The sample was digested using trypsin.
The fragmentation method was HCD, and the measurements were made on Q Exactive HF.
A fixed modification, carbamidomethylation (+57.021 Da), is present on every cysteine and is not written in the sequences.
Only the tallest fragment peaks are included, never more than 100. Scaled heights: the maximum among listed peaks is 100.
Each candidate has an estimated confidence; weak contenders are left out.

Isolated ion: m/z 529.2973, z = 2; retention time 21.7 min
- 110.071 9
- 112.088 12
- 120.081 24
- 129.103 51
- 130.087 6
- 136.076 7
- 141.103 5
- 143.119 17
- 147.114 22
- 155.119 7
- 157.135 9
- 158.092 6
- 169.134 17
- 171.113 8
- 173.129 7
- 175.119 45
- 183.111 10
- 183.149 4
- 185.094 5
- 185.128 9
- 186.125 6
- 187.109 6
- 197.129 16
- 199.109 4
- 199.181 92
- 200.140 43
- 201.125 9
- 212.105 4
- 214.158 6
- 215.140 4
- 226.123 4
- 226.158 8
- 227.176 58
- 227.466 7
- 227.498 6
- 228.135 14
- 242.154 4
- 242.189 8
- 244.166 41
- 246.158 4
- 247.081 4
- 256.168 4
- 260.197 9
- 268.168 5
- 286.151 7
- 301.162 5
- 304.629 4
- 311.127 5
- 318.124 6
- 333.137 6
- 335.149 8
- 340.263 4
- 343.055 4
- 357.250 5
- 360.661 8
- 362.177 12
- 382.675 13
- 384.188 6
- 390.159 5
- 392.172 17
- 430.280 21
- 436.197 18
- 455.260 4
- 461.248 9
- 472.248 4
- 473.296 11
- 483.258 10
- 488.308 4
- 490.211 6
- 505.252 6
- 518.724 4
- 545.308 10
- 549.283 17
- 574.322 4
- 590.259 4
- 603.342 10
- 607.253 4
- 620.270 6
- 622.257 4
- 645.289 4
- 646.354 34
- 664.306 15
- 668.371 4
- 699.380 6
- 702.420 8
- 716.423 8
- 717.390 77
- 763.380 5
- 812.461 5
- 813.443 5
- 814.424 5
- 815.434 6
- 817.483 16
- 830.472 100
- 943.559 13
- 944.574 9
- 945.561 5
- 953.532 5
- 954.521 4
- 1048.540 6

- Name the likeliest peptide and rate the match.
  NLNIDVEIK [99%]

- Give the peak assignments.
  y1-H2O+ = 129.103; y1-NH3+ = 130.087; y1+ = 147.114; a2+ = 200.140; b2+ = 228.135; y2-H2O+ = 242.189; y2+ = 260.197; b4+ = 455.260; y4+ = 488.308; y5+ = 603.342; y6-NH3+ = 699.380; y6+ = 716.423; y7-H2O+ = 812.461; y7-NH3+ = 813.443; y7+ = 830.472; y8+ = 943.559

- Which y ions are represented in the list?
  y1, y2, y4, y5, y6, y7 and y8.